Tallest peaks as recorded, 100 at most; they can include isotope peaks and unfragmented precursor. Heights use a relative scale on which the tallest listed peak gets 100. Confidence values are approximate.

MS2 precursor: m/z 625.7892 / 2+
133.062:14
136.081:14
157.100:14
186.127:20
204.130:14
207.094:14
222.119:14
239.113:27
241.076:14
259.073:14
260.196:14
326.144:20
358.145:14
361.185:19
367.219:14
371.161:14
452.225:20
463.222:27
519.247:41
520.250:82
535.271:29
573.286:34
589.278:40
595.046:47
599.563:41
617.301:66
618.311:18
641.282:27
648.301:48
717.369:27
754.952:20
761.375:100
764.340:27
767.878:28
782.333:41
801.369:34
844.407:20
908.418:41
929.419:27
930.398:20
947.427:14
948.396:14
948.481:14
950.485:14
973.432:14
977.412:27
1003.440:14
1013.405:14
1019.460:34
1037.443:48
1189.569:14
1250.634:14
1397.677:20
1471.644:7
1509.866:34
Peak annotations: {"361.185": "y3 +EGR", "519.247": "y5 +GT", "648.301": "y6 +E", "761.375": "y7 +L", "908.418": "y8 +M(ox)", "1037.443": "y9 +E", "1019.460": "y9-18", "186.127": "a2"}
Leading candidate: NVEM(ox)LEGTEGR
How sure: 99%
Modifications: oxidation on M4
Molecular formula: C49H83N15O21S
Share of listed intensity explained: 24%
Backbone bonds with an ion: 6 of 10
Measured neutral mass: 1249.564 Da

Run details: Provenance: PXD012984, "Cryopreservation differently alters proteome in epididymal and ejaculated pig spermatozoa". The sample was sourced from Sus scrofa domesticus. Sperm pellets extracted in urea/thiourea/CHAPS buffer, cleaned by 1D SDS-PAGE, in-gel trypsin digestion; nanoLC C18 180 min gradient on TripleTOF 5600, data-dependent acquisition for the spectral library and SWATH for quantification. Sample details: material: spermatozoa. Digest: trypsin. Tandem mass spectra were obtained on TripleTOF 5600.